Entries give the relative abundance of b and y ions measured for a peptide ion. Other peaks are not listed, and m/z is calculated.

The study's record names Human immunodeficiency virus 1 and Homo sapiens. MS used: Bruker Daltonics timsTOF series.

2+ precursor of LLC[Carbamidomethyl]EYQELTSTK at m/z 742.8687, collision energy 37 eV
[227.175, 65] "b2"; [248.160, 50] "y2"; [335.193, 76] "y3"; [387.206, 78] "b3"; [436.240, 58] "y4"; [516.249, 48] "b4";
[549.324, 90] "y5"; [678.367, 58] "y6"; [679.312, 43] "b5"; [806.425, 50] "y7"; [807.371, 100] "b6"; [936.413, 80] "b7";
[969.489, 38] "y8"; [1098.531, 53] "y9"; [1258.562, 84] "y10"

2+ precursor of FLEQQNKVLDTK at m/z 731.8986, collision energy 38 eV
[248.160, 76] "y2"; [261.160, 85] "b2"; [363.187, 61] "y3"; [390.202, 100] "b3"; [476.271, 52] "y4"; [518.261, 62] "b4";
[575.340, 49] "y5"; [646.320, 66] "b5"; [703.435, 59] "y6"; [760.362, 52] "b6"; [817.478, 76] "y7"; [945.536, 46] "y8";
[987.526, 54] "b8"; [1073.595, 55] "y9"; [1202.638, 58] "y10"; [1215.637, 35] "b10"

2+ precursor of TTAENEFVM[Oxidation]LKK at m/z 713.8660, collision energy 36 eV
[274.140, 71] "b3"; [388.292, 48] "y3"; [403.182, 41] "b4"; [517.225, 48] "b5"; [535.327, 90] "y4"; [634.396, 95] "y5";
[646.268, 58] "b6"; [781.464, 100] "y6"; [793.336, 45] "b7"; [910.507, 59] "y7"; [1024.550, 60] "y8"; [1039.440, 48] "b9";
[1152.524, 53] "b10"; [1153.592, 48] "y9"; [1224.629, 58] "y10"

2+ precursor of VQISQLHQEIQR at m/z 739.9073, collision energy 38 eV
[228.134, 59] "b2"; [303.178, 40] "y2"; [341.218, 40] "b3"; [416.262, 100] "y3"; [545.304, 60] "y4"; [669.393, 30] "b6";
[673.363, 34] "y5"; [810.422, 38] "y6"; [923.506, 45] "y7"; [1138.596, 62] "y9"

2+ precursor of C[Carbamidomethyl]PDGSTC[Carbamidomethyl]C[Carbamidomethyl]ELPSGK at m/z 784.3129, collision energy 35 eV
[204.134, 40] "y2"; [258.091, 34] "b2"; [291.166, 47] "y3"; [373.118, 77] "b3"; [388.219, 100] "y4"; [430.139, 35] "b4";
[501.303, 40] "y5"; [517.171, 28] "b5"; [618.219, 37] "b6"; [630.346, 52] "y6"; [778.249, 44] "b7"; [790.376, 35] "y7";
[1051.455, 34] "y9"; [1067.323, 27] "b9"; [1138.487, 23] "y10"; [1180.407, 27] "b10"; [1310.535, 35] "y12"

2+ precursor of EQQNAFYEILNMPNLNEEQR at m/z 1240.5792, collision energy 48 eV
[303.178, 89] "y2"; [432.220, 46] "y3"; [500.210, 54] "b4"; [561.263, 61] "y4"; [571.247, 64] "b5"; [675.306, 50] "y5";
[718.315, 51] "b6"; [788.390, 41] "y6"; [881.379, 50] "b7"; [902.433, 54] "y7"; [999.485, 100] "y8"; [1010.421, 77] "b8";
[1123.505, 66] "b9"; [1130.526, 54] "y9"; [1236.589, 47] "b10"; [1244.569, 36] "y10"; [1357.653, 40] "y11"; [1481.673, 69] "b12"

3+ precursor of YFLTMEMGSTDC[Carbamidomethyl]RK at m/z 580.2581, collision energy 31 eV
[311.139, 33] "b2"; [340.163, 68] "y5++"; [412.190, 83] "y7++"; [525.271, 78] "b4"; [578.271, 46] "y4"; [607.752, 62] "y10++";
[658.276, 94] "y11++"; [679.319, 57] "y5"; [714.818, 91] "y12++"; [788.352, 58] "y13++"; [823.373, 51] "y7"; [916.394, 100] "b7";
[954.413, 45] "y8"; [1083.456, 74] "y9"; [1214.496, 64] "y10"

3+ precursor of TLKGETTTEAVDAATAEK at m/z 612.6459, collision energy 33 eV
[315.676, 17] "b6++"; [347.193, 10] "y3"; [402.709, 41] "y8++"; [416.724, 21] "b8++"; [448.240, 57] "y4"; [481.245, 56] "b9++";
[519.277, 48] "y5"; [529.298, 12] "b5"; [553.272, 17] "y11++"; [566.298, 12] "b11++"; [590.314, 59] "y6"; [623.812, 30] "b12++";
[630.346, 30] "b6"; [705.341, 100] "y7"; [731.393, 25] "b7"; [747.352, 17] "y15++"; [804.410, 54] "y8"; [811.399, 15] "y16++";
[832.441, 16] "b8"; [875.447, 26] "y9"; [961.484, 58] "b9"; [1004.490, 17] "y10"; [1032.521, 12] "b10"; [1105.537, 9] "y11"